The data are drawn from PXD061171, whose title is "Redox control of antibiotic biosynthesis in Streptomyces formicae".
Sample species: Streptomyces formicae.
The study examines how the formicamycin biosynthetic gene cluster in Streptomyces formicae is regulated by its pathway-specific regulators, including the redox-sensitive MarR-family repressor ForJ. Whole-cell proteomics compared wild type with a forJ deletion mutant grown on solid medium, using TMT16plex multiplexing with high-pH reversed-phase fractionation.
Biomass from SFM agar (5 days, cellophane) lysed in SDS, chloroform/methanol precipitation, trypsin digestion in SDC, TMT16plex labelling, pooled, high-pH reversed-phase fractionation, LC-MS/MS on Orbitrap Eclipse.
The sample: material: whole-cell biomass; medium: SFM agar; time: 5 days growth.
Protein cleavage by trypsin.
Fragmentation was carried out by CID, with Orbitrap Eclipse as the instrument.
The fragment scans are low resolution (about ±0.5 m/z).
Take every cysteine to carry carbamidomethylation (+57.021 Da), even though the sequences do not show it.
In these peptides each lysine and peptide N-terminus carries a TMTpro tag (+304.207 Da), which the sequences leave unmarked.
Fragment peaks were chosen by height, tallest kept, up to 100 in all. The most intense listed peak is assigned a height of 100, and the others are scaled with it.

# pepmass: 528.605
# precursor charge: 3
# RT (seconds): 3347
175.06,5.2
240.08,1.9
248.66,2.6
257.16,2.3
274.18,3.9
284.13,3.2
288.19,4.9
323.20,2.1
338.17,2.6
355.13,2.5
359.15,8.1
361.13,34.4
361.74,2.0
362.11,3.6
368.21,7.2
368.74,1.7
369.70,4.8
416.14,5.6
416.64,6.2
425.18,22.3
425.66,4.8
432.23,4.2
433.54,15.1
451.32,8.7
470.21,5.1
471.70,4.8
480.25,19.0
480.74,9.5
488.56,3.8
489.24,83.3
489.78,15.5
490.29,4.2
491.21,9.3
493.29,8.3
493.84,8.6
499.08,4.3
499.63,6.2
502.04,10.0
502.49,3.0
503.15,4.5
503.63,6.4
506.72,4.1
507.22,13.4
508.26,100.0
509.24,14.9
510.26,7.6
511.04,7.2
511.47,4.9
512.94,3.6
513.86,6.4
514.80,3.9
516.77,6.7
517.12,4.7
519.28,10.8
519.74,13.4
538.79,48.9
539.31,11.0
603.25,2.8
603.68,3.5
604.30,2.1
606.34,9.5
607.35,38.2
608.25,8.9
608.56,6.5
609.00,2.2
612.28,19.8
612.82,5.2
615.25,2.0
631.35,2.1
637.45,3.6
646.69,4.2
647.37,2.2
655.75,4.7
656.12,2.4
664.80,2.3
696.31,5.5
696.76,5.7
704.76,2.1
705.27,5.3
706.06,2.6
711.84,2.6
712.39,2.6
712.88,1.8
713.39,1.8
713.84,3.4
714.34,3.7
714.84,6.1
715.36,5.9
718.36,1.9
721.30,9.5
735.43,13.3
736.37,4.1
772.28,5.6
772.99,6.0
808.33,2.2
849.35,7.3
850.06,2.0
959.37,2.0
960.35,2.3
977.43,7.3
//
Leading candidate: GEDDQQVFSVR - 99%
PTMs: only the fixed ones
Chemical formula: C61[13C]7H107N17[15N]2O24
Calculated monoisotopic mass: 1582.7912 Da
Bonds covered: 9 of 10
Protein: YbjN domain-containing protein (KY5_4245, A0A291QCS2)
Position in protein: 68-78
Organism: Streptomyces formicae
Neutral mass: 1582.793 Da
Residues the ladder does not order: G1-E2
Fragment assignments: y1+ = 175.06, y2+ = 274.18, y3+ = 361.13, y4+ = 508.26, y5+ = 607.35, y6+ = 735.43, y6++ = 368.21, y7++ = 432.23, y8++ = 489.78, b2+ = 491.21, b3+ = 606.34, b4+ = 721.30, b5+ = 849.35, b5++ = 425.18, b6+ = 977.43, b6++ = 489.24, b7++ = 538.79, y2-NH3+ = 257.16, y6-H2O++ = 359.15, b6-H2O++ = 480.25, b8++ or y10++ = 612.28, y4+ isotope = 509.24, y5+ isotope = 608.25, y6+ isotope = 736.37